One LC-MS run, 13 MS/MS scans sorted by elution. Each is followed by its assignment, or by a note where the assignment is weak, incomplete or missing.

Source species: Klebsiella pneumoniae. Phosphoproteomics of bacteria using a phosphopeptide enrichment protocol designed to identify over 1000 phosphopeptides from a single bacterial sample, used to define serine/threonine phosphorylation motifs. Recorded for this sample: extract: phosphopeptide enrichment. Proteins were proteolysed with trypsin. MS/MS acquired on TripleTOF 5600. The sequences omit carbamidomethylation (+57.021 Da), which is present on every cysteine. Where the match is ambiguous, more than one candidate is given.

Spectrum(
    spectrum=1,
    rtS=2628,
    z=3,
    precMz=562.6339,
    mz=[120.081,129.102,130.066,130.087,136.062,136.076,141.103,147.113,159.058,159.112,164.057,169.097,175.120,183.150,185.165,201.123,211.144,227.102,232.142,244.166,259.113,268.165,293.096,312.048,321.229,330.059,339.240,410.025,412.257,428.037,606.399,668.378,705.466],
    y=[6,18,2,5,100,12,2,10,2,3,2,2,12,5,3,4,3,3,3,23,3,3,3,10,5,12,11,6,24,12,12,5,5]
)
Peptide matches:
- KPIPLGVSES[Phospho]SVPAPK - very low, 35%
- KPIPLGVSESS[Phospho]VPAPK - very low, 30%
- KPIPLGVS[Phospho]ESSVPAPK - very low, 25%
The peaks do not settle the modification site.
Annotated peaks, assuming the first: y1-H2O (129.102), y1-NH3 (130.087), y1 (147.113), y2 (244.166), int PLG (268.165), b3-H2O (321.229), b3 (339.240), y4 (412.257), b6 (606.399), b7 (705.466)

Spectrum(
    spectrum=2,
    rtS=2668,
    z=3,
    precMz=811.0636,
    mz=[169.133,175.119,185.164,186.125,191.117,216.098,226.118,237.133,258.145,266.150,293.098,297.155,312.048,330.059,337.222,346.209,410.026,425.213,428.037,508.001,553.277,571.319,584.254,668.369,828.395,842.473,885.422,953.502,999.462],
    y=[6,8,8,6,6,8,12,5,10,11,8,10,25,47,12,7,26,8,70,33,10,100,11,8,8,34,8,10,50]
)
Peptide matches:
- SQTVHFQGNPVS[Phospho]VQGTIPQAGAK - fairly high, 90%
Annotated peaks: b2 (216.098), int PQ (226.118), int VH (237.133), y3-NH3 (258.145), int PQA (297.155), y4 (346.209), int PQAGA (425.213), b5 (553.277), y6 (571.319), b7 (828.395), y9 (842.473), b8 (885.422), y10-NH3 (953.502), b9 (999.462)

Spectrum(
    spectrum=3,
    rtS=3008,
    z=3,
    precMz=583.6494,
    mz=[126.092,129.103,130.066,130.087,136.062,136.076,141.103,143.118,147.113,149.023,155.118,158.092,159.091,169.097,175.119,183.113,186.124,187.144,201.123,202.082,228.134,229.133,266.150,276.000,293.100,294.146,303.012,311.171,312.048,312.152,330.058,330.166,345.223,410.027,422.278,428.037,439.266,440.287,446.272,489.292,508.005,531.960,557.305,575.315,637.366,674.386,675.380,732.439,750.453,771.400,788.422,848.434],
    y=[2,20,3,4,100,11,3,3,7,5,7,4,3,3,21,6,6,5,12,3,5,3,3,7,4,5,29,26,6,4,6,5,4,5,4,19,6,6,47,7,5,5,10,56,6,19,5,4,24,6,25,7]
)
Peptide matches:
- S[Phospho]LQKPTILNVETVAR - fairly high, 85%
- SLQKPT[Phospho]ILNVETVAR - very low, 15%
The peaks do not settle the modification site.
Annotated peaks, assuming the first: y1-NH3 (158.092), y1 (175.119), b2-H3PO4 (183.113), int TV (201.123), int LN (228.134), y2-NH3 (229.133), b3-H3PO4 (311.171), int VET (330.166), y3 (345.223), b4-H3PO4 (439.266), int KPTI (440.287), y4 (446.272), b9-H3PO4^2 (489.292), y5-H2O (557.305), y5 (575.315), b6-H3PO4 (637.366), y6 (674.386), b7-H3PO4 (750.453), y7-NH3 (771.400), y7 (788.422), b7 (848.434)

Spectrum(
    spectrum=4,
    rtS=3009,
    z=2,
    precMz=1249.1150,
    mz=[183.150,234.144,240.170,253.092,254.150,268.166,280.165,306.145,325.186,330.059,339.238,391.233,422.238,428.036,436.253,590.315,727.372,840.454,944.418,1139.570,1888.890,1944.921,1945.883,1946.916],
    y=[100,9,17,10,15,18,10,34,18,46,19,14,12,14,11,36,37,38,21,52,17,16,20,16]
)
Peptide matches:
- VGPISVGPSGGEFSSPSDLHDQLSK - fairly high, 90%
Annotated peaks: y2 (234.144), b3 (254.150), int GPI (268.166), b5-H2O (436.253), y5 (590.315), y6 (727.372), y7 (840.454), y10 (1139.570)

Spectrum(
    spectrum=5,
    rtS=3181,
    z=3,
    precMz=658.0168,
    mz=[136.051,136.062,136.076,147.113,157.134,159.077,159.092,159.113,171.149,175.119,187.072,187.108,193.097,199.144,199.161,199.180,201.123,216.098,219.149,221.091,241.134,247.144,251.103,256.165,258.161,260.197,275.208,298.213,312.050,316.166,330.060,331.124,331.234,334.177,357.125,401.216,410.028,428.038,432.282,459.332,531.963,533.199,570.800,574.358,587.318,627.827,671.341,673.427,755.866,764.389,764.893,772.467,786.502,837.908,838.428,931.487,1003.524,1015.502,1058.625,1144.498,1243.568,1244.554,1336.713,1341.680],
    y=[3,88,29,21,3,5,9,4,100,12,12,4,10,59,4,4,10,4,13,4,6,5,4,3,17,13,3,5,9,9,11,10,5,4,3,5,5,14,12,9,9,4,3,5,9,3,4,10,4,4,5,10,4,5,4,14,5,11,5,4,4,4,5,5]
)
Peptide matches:
- VVVFSVSNHEEDVVTALK - high, 99%
Annotated peaks: y1 (147.113), a2 (171.149), b2 (199.144), y2 (260.197), b3 (298.213), int VFS-H2O (316.166), y3 (331.234), int VFS (334.177), y4 (432.282), y10^2 (570.800), y11^2 (627.827), y12^2 (671.341), y14-NH3^2 (755.866), y14^2 (764.389), y14^2+i (764.893), y9 (1003.524), y12 (1341.680)
Probably mixed in: VVGYSQDYSNAIVDAIKK, charge 3, m/z 657.35; its peaks: b3 (256.165), y2 (275.208), y4 (459.332), y5 (574.358), y6 (673.427), y10 (1058.625), y12 (1336.713)

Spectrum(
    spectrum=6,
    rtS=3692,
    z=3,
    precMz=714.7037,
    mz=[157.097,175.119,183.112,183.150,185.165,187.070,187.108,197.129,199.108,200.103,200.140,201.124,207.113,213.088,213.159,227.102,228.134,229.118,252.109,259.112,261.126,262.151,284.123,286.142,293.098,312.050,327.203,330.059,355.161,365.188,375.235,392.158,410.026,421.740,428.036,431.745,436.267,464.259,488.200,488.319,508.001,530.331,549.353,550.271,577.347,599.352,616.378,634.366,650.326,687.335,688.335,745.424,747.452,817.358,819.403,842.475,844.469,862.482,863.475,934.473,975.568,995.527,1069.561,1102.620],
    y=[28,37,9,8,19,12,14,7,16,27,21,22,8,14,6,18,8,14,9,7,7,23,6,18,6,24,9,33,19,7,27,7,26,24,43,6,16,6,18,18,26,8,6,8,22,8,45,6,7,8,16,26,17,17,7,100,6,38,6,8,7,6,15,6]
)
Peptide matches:
- LVNHLGIDLGST[Phospho]PEQILSR - low, 55%
- LVNHLGIDLGS[Phospho]TPEQILSR - low, 40%
The peaks do not settle the modification site.
Annotated peaks, assuming the first: y1 (175.119), int LS-H2O (183.112), a2 (185.165), int PE-CO (199.108), int LS (201.124), b2 (213.159), int PE (227.102), int ID (229.118), int NH (252.109), y2 (262.151), int GID (286.142), b3 (327.203), int PEQ (355.161), y3 (375.235), y7^2 (421.740), b8^2 (431.745), a4 (436.267), b4 (464.259), y4 (488.319), a5 (549.353), b5 (577.347), y5-NH3 (599.352), y5 (616.378), b6 (634.366), y6 (745.424), b7 (747.452), y7 (842.475), b8-H2O (844.469), b8 (862.482), b9 (975.568), y10-H3PO4 (1069.561)

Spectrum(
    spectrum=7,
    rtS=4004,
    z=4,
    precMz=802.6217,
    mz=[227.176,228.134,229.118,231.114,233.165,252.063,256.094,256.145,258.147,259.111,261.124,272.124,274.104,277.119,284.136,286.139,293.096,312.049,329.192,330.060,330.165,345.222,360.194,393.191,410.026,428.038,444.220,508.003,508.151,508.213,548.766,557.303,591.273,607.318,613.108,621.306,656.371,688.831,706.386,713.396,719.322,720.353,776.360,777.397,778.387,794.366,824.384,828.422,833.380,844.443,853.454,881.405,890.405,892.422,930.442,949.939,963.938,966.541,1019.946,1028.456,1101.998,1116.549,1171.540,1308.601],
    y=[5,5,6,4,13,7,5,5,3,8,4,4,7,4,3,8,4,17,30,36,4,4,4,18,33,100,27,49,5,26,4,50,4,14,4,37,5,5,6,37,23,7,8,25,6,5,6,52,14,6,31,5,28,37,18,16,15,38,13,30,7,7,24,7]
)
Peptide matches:
- DGTINVDHGYVHEIDNFEFIDGVIDAM[Oxidation]R - high, 99%
Annotated peaks: b3-H2O (256.094), int DGV (272.124), b3 (274.104), int IDG (286.139), y3-CH4SO (329.192), y3 (393.191), y4-CH4SO (444.220), y4 (508.213), y5-CH4SO (557.303), y5 (621.306), y6-CH4SO (656.371), y7-CH4SO (713.396), b13^2 (719.322), y7 (777.397), b15-H2O^2 (824.384), y8-CH4SO (828.422), b15^2 (833.380), b16-H2O^2 (881.405), b16^2 (890.405), y8 (892.422), b17^2 (963.938), b18-NH3^2 (1019.946), b18^2 (1028.456), b19^2 (1101.998), b11 (1171.540), b12 (1308.601)

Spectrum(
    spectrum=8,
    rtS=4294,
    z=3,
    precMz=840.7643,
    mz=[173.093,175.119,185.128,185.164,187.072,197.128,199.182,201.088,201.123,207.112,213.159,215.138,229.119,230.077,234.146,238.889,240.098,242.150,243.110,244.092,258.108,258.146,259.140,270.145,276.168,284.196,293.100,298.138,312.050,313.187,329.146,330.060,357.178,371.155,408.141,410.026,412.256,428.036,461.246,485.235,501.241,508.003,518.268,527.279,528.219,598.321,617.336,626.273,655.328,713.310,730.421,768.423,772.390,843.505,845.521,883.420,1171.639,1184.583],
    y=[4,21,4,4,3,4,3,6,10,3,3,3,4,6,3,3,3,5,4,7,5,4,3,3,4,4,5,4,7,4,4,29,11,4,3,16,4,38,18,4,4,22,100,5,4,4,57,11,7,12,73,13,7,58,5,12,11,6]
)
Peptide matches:
- VALQDAGLSVS[Phospho]DINDVILVGGQTR - low, 60%
- VALQDAGLS[Phospho]VSDINDVILVGGQTR - very low, 35%
The peaks do not settle the modification site.
Annotated peaks, assuming the first: y1 (175.119), int AL (185.128), int VI-CO (185.164), int DA (187.072), int LS (201.123), int VI (213.159), int DI (229.119), int ND (230.077), int LQ (242.150), int GGQ (243.110), int QD (244.092), int GLS (258.146), y2-NH3 (259.140), y2 (276.168), b3 (284.196), int ALQ (313.187), int NDV (329.146), int LQD (357.178), b4 (412.256), y4 (461.246), y5-NH3 (501.241), y5 (518.268), b5 (527.279), b6 (598.321), y6 (617.336), y7 (730.421), b8 (768.423), y8 (843.505), y11 (1171.639)

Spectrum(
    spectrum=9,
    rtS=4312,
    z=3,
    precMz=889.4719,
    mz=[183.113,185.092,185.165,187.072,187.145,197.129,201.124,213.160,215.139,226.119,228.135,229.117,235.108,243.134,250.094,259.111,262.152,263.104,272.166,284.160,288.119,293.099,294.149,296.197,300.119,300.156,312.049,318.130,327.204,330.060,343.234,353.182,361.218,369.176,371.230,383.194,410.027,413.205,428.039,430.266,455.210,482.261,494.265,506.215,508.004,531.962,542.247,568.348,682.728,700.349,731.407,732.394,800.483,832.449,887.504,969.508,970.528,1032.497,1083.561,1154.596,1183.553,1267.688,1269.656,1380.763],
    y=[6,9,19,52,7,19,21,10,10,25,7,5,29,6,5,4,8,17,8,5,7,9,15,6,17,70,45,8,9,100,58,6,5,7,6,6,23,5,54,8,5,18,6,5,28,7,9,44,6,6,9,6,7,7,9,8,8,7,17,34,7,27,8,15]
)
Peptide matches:
- GELVTVSETLEQILANHTYPQPVK - fairly high, 90%
Annotated peaks: b2 (187.072), int SET-H2O (300.119), b3 (300.156), int SET (318.130), y3 (343.234), b5-H2O (482.261), y5 (568.348), y6 (731.407), y7 (832.449), y8 (969.508), y9 (1083.561), y10 (1154.596), y11 (1267.688), y12 (1380.763)

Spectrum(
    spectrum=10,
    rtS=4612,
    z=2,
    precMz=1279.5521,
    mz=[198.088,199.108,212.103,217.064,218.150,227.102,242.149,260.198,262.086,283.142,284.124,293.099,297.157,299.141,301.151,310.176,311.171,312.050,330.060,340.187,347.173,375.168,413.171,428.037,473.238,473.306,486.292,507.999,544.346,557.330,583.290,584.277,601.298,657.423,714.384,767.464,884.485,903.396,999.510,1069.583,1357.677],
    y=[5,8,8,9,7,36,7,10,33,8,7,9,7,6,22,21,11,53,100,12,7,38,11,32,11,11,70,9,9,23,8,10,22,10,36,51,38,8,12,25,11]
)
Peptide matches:
- M[Oxidation]NIDTDTQWAT[Phospho]WDGILQYYK - low, 55%
- M[Oxidation]NIDTDT[Phospho]QWATWDGILQYYK - very low, 25%
- M[Oxidation]NIDT[Phospho]DTQWATWDGILQYYK - very low, 10%
The peaks do not settle the modification site.
Annotated peaks, assuming the first: b2-CH4SO (198.088), b2 (262.086), y2 (310.176), b3-CH4SO (311.171), a3 (347.173), b3 (375.168), y3 (473.238), y4-H2O (583.290), y4-NH3 (584.277), y4 (601.298), y5 (714.384), y7 (884.485), y8 (999.510)

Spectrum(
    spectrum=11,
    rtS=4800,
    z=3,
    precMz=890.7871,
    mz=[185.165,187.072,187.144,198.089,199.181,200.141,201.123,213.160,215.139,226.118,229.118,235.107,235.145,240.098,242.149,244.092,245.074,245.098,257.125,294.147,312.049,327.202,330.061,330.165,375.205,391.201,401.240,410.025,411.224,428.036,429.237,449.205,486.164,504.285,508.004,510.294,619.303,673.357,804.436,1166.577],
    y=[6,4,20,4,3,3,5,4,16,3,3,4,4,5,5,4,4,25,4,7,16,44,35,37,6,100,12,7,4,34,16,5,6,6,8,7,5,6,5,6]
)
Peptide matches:
- TLDVVYIGDYAVIQQMDELIPM[Oxidation]K - fairly high, 90%
Annotated peaks: int VI-CO (185.165), a2 (187.144), int LD-CO (201.123), int VI (213.160), b2 (215.139), int LD (229.118), int YA (235.107), int IQ (242.149), int DE (245.074), int QQ (257.125), y2 (294.147), y3-CH4SO (327.202), b3 (330.165), y3 (391.201), a4 (401.240), b4-H2O (411.224), b4 (429.237), int YIGD (449.205), y4 (504.285), b5-H2O (510.294), b6-H2O (673.357)

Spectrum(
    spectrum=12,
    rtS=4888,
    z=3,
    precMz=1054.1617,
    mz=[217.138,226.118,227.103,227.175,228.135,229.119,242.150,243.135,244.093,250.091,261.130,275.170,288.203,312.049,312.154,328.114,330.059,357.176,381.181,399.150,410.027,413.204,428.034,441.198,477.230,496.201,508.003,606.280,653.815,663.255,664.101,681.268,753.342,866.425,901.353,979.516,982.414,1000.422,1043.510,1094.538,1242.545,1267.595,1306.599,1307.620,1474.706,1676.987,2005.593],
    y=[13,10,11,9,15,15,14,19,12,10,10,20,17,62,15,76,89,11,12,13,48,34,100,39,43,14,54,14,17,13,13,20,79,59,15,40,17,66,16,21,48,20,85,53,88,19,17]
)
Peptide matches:
- TSGCAGFGYVLEMIAEPAPDDLLFESDGAK - fairly high, 90%
Annotated peaks: int EP (227.103), int LL (227.175), int DL (229.119), int LE (243.135), int DGA (244.093), y3 (275.170), int PDD (328.114), int APDD (399.150), int PDDL (441.198), y5 (477.230), int PAPDD (496.201), y6 (606.280), y12^2 (653.815), b7-H2O (663.255), b7 (681.268), y7 (753.342), y8 (866.425), b9 (901.353), y9 (979.516), b10-H2O (982.414), b10 (1000.422), y10 (1094.538), b12 (1242.545), y14 (1474.706)

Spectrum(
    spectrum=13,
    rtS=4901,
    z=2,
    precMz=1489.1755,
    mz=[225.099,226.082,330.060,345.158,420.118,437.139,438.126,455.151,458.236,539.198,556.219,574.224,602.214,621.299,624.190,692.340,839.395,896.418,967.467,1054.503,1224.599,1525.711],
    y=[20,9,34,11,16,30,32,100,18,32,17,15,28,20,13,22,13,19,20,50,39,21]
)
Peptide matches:
- [Gln->pyro-Glu]-QNGDGFGTSLTYDIWDGISAGFAYSHSK - fairly high, 90%
Annotated peaks: int SH (225.099), b2 (226.082), b5-H2O (437.139), b5-NH3 (438.126), b5 (455.151), y4 (458.236), a6 (574.224), b6 (602.214), y5 (621.299), y6 (692.340), y7 (839.395), y8 (896.418), y9 (967.467), y10 (1054.503), y12 (1224.599), y14 (1525.711)